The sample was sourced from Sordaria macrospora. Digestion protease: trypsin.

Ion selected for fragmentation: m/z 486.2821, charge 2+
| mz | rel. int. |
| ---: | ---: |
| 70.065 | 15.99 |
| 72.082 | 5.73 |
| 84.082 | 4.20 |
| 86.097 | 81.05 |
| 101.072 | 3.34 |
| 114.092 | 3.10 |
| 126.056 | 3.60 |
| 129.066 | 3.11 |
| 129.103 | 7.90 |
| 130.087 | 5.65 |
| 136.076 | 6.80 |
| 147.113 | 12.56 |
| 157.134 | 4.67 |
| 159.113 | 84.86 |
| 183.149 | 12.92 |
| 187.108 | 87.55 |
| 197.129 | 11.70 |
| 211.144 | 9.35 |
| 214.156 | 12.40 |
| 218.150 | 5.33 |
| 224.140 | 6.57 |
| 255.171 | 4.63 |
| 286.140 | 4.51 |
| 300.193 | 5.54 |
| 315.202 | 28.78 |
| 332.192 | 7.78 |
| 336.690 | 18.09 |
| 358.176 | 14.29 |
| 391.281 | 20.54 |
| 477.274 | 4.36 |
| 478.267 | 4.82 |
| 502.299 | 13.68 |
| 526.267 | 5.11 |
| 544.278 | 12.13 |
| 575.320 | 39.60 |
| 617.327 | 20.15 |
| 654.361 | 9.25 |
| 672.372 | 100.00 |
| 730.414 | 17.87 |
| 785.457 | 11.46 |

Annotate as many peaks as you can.
147.113	y1 +K
218.150	y2 +A
315.202	y3 +P
478.267	y4 +Y
575.320	y5 +P
672.372	y6 +P
336.690	y6++
785.457	y7 +L
187.108	b2 +SV
300.193	b3 +L
129.103	y1-H2O
130.087	y1-NH3
159.113	a2
477.274	precursor-H2O++
183.149	internal-LP-CO
211.144	internal-LP
358.176	internal-PPY
526.267	internal-PPYPA
70.065	imm P
72.082	imm V
84.082	imm K-NH3
86.097	imm L/I
136.076	imm Y

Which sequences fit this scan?
SVLPPYPAK
Match confidence: firm
Likely interfering peptide: QILDGLNAK/2 at m/z 486.28, with y3 332.192, y5 502.299, y6 617.327, y7 730.414